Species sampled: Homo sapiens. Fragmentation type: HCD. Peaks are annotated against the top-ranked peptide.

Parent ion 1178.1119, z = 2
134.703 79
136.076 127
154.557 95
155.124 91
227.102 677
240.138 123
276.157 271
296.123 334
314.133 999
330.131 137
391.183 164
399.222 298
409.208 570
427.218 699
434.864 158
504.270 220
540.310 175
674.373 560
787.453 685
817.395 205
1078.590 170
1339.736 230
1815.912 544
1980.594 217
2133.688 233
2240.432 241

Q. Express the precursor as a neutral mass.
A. M = (m/z − 1.00728) × 2 = 2354.209 Da.

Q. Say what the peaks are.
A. b3 (314.133) | b4 (427.218) | y7 (787.453) | b2 (227.102) | b4-18 (409.208) | y6 (674.373) | y16 (1815.912) | b3-18 (296.123) | a4 (399.222) | y2 (276.157) | y4 (504.270) | b8 (817.395) | b5 (540.310) | y9 (1078.590) | y3 (391.183) | Imm-Y (136.076)

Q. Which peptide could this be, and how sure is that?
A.
1) PESIIGGYAEFLYQIGLLDEK (99%)

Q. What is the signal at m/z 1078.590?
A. Assignment for m/z 1078.590: y9, i.e. the last 9 residues (YQIGLLDEK), charge 1+.